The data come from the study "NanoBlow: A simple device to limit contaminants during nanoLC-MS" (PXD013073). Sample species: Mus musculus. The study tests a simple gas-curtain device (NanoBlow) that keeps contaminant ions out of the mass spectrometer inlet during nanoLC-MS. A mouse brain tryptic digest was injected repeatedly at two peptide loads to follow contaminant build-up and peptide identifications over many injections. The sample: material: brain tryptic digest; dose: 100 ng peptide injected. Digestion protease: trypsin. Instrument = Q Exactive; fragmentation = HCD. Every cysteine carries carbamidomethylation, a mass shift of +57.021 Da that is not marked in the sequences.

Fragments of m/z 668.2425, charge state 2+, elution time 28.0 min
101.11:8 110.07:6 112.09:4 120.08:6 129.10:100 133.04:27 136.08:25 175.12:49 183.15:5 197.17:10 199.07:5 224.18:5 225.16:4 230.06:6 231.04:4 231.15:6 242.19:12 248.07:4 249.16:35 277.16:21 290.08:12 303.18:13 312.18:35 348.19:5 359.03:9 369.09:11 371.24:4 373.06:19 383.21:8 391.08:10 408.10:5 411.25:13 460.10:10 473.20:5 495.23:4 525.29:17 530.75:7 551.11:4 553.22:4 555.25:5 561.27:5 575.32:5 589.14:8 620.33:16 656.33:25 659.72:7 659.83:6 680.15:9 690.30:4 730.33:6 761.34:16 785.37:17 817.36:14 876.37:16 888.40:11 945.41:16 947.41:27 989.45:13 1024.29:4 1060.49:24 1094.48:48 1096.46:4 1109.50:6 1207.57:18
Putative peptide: not identified